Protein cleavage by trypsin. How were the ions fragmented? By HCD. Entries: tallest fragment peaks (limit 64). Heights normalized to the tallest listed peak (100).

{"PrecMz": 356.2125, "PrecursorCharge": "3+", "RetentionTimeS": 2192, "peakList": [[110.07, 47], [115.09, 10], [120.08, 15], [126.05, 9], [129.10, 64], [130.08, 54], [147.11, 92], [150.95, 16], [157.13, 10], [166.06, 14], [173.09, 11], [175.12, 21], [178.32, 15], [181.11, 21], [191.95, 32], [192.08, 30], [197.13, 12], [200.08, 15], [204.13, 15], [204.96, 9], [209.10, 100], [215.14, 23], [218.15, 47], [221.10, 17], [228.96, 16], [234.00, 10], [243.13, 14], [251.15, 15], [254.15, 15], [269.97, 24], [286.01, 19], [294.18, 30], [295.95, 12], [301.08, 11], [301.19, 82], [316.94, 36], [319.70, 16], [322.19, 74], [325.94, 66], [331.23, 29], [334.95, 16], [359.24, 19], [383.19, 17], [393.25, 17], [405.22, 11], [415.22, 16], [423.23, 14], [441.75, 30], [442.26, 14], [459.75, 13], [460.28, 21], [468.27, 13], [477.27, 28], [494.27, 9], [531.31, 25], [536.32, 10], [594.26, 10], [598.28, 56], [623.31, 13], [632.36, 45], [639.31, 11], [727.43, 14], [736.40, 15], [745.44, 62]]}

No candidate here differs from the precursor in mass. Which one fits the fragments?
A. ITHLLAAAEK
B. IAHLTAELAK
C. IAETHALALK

Option B: IAHLTAELAK. Matches (b and y ions) = 3 for A, 12 for B and 7 for C.

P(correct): 0.99
Fragment annotation:
147.11  y1+ +K
218.15  y2+ +A
331.23  y3+ +L
460.28  y4+ +E
531.31  y5+ +A
632.36  y6+ +T
745.44  y7+ +L
441.75  y8++ +H
477.27  y9++ +A
322.19  b3+ +IAH
536.32  b5+ +LT
736.40  b7+ +AE
129.10  y1-H2O+
130.08  y1-NH3+
442.26  y4-H2O+
727.43  y7-H2O+
468.27  y9-H2O++
157.13  a2+
415.22  internal LTAE
423.23  internal AHLT
110.07  imm. H